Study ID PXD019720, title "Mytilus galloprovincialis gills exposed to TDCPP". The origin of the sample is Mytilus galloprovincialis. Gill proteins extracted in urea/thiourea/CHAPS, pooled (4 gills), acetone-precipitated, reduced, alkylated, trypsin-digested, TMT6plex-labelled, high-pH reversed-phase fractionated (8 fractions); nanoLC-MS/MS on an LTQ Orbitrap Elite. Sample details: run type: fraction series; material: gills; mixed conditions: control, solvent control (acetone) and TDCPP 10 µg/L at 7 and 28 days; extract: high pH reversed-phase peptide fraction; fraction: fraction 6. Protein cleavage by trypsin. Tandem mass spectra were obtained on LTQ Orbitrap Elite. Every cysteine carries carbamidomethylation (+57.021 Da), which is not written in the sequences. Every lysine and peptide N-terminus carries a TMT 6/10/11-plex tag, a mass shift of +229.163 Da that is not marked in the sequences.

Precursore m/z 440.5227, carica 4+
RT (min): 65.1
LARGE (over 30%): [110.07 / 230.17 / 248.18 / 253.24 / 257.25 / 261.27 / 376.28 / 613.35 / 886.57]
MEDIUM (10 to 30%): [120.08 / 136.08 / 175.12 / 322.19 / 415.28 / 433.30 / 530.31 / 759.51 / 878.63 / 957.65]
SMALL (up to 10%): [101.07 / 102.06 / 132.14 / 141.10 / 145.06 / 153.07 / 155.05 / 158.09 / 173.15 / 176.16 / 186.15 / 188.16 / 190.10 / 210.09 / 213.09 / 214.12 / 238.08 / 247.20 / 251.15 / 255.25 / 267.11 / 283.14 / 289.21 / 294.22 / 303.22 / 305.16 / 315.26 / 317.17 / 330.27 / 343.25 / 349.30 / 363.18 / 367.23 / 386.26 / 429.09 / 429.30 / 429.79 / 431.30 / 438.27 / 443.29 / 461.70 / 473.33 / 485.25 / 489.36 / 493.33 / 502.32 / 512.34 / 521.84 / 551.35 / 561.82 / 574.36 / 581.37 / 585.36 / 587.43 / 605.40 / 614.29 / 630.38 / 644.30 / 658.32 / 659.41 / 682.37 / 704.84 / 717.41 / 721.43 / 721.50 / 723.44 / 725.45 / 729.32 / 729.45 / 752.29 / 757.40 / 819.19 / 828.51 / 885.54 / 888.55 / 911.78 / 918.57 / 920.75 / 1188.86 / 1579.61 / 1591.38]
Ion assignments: y1 +K at 376.28, y2 +G at 433.30, y3 +S[Dehydrated] at 502.32, y4 +Q at 630.38, y5 +S at 717.41, b1 +K at 587.43, b1++ at 294.22, b3++ +IE at 415.28, b4 +G at 886.57, b5++ +V at 493.33, b6++ +G at 521.84, y4-NH3 at 613.35, y6-NH3 at 757.40, immonium Q at 101.07, immonium E at 102.06, intact tag at 230.17
Call: KIEGVGSQS[Dehydrated]GK
Estimated confidence: 85%
Modifications: dehydration on S9; Chemical formula: C69[13C]12H138N17[15N]3O22; Calculated mass: 1758.0608 Da; Share of listed intensity explained: 26%; Backbone bonds with an ion: 9 of 10; Source protein: Peptidyl-prolyl cis-trans isomerase (MGAL_10B026660, A0A8B6BIH5); Taxon: Mytilus galloprovincialis; Neutral mass: 1758.062 Da